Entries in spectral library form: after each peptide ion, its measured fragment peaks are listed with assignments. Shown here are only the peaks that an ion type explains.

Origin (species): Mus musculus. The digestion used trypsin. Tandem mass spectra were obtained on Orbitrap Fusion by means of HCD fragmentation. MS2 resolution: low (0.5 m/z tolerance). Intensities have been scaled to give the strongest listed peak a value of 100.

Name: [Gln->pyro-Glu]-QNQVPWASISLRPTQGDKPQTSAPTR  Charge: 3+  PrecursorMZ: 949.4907
1197.9=100 (y22^2)
799.2=51 (y22^3)
354.2=33 (b3)
1056.3=15 (y20^2)
1020.8=12 (y19^2)
355.2=8 (b3 M+1)
1149.4=7 (y21^2)
425.2=7 (a4)
920.7=6 (y17^2)
453.2=6 (b4)
977.3=5 (y18^2)
857.5=4 (y8)
985.6=4 (y9)
226.2=3 (b2)
326.2=3 (a3)
820.7=2 (y15^2)
858.5=2 (y8 M+1)
337.2=2 (b3-17)
832.0=2 (y23^3)
454.2=2 (b4 M+1)
175.1=2 (y1)
Estimated probability: 0.99

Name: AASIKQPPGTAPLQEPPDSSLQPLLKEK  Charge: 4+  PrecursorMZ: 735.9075
726.6=100 (y13^2)
727.5=94 (y6)
960.3=77 (y17^2)
640.7=61 (y17^3)
1022.6=35 (b11)
599.4=24 (b6)
728.5=22 (y6 M+1)
129.2=22 (y1-18)
911.7=21 (y16^2)
1023.6=20 (b11 M+1)
791.2=20 (y14^2)
678.1=18 (y12^2)
933.5=15 (b10-18)
1452.8=12 (y13 M+1)
600.4=11 (b6 M+1)
581.4=11 (b6-18)
143.0=11 (b2)
838.5=11 (y7-17)
854.9=10 (y15^2)
1451.8=10 (y13)
364.4=9 (y6^2)
1354.8=8 (y12)
325.3=8 (b4-18)
517.2=8 (y4)
230.1=8 (b3)
1171.8=7 (y22^2)
1142.6=6 (y10)
343.2=6 (b4)
1355.8=4 (y12 M+1)
1257.7=3 (y11)
1226.7=2 (y23-18^2)
1258.6=2 (y11 M+1)
Estimated probability: 0.99

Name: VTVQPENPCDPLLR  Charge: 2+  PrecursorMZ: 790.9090
1153.6=100 (y10)
1154.6=52 (y10 M+1)
498.3=46 (y4)
813.5=30 (y7)
632.5=26 (y11-18^2)
577.5=26 (y10^2)
201.1=25 (b2)
282.2=25 (b3-18)
927.6=20 (y8)
814.5=17 (y7 M+1)
175.1=16 (y1)
173.1=14 (a2)
428.3=12 (b4)
782.2=11 (p-18^2)
928.5=11 (y8 M+1)
183.1=10 (b2-18)
641.4=9 (y11^2)
1056.5=9 (y9)
499.3=8 (y4 M+1)
300.2=7 (b3)
1281.7=6 (y11)
400.3=5 (a4)
481.4=5 (y4-17)
1282.7=5 (y11 M+1)
1380.8=3 (y12)
Estimated probability: 0.99

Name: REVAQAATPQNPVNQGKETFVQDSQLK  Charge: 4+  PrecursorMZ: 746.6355
1079.3=100 (y19^2)
909.8=96 (y16^2)
719.9=79 (y19^3)
827.5=70 (b8)
730.1=52 (b14-18^2)
726.4=48 (b7)
966.8=46 (y17^2)
655.4=43 (b6)
828.5=36 (b8 M+1)
584.4=32 (b5)
414.4=31 (b8^2)
129.2=30 (a1 or y1-18)
328.3=27 (b6^2)
811.7=21 (y14^2)
809.5=17 (b8-18)
363.9=17 (b7^2)
292.7=17 (b5^2)
656.5=16 (b6 M+1)
1129.9=16 (y20^2)
817.4=14 (y7)
147.1=13 (y1)
475.4=12 (y4)
566.3=11 (b5-18)
242.2=11 (y2-18)
1263.7=11 (b12)
590.4=10 (y5)
1194.7=9 (y10)
385.3=9 (b3)
1166.7=9 (b11)
260.2=7 (y2)
1379.8=5 (y12)
1380.8=4 (y12 M+1)
1362.8=2 (b13)
1322.6=2 (y11)
Estimated probability: 0.99

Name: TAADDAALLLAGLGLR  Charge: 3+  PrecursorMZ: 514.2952
586.4=100 (y6)
699.5=56 (y7)
587.4=36 (y6 M+1)
729.4=30 (b8)
345.3=24 (y3)
700.4=24 (y7 M+1)
616.2=23 (b7)
145.1=21 (a2)
711.4=21 (b8-18 or y15-18^2)
598.2=17 (b7-18)
812.5=17 (y8)
842.5=15 (b9)
458.3=14 (y4)
227.2=12 (b3-17)
730.3=12 (b8 M+1)
173.1=11 (b2)
175.1=10 (y1)
421.9=10 (b9^2)
824.4=8 (b9-18)
365.3=7 (b8^2)
157.1=7 (y1-18)
617.3=6 (b7 M+1)
843.4=6 (b9 M+1)
328.2=6 (y3-17)
498.2=5 (y5-17)
359.2=5 (b4)
825.4=5 (b9-18 M+1)
258.1=5 (y5^2)
456.2=4 (b5-18)
288.2=4 (y2)
925.5=3 (y9)
996.6=3 (y10)
997.6=1 (y10 M+1)
Estimated probability: 0.99

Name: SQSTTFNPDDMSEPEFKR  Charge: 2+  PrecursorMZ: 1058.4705
1350.6=100 (y11)
676.4=50 (y5)
1351.6=39 (y11 M+1)
1049.7=31 (p-18^2)
1023.5=30 (y8)
216.2=26 (b2)
951.2=25 (y16^2)
892.5=18 (y7)
1138.6=18 (y9)
175.1=17 (y1)
1464.7=17 (y12)
487.2=14 (b5-18)
303.2=13 (b3 or y2)
386.2=11 (b4-18)
766.3=11 (b7)
733.0=10 (y12^2)
805.5=10 (y6)
677.3=10 (y5 M+1)
907.5=10 (y15^2)
634.3=9 (b6-18)
1465.7=9 (y12 M+1)
856.8=9 (y14^2)
748.3=9 (b7-18)
450.3=8 (y3)
1253.6=8 (y10)
1139.5=7 (y9 M+1)
893.5=7 (y7 M+1)
652.4=5 (b6)
505.3=5 (b5)
285.1=5 (b3-18)
1333.7=5 (y11-17)
1254.5=4 (y10 M+1)
1207.6=4 (b11-17)
1332.7=4 (y11-18)
199.1=3 (b2-17)
1448.6=2 (y12-17 M+1)
1422.7=2 (b13-18)
1447.6=1 (y12-17)
Estimated probability: 0.99